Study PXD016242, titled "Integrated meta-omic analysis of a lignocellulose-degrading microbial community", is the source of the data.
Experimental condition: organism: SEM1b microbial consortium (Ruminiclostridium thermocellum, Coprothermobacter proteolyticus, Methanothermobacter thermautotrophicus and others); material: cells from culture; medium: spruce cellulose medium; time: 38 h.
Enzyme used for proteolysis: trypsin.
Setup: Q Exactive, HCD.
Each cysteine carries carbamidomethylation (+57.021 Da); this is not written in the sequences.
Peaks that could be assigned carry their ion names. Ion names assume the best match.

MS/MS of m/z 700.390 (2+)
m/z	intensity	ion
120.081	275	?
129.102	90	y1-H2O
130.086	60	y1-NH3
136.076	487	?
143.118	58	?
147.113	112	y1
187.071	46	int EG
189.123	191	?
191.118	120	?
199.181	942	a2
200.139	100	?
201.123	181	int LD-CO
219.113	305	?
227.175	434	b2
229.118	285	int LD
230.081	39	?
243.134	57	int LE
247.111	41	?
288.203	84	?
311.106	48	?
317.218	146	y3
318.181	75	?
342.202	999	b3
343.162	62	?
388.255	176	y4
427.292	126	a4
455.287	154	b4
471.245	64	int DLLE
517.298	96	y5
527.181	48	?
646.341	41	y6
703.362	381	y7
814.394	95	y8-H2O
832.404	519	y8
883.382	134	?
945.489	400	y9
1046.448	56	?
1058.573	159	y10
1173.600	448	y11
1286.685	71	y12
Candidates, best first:
1. ILDLLEGEEAGIK [very high]
Modified residues: none | Elemental formula: C62H106N14O22 | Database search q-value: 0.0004 | Protein's organism: Thermoclostridium stercorarium | Measured neutral mass: 1398.765 Da | Order not shown by the fragments: G11-I12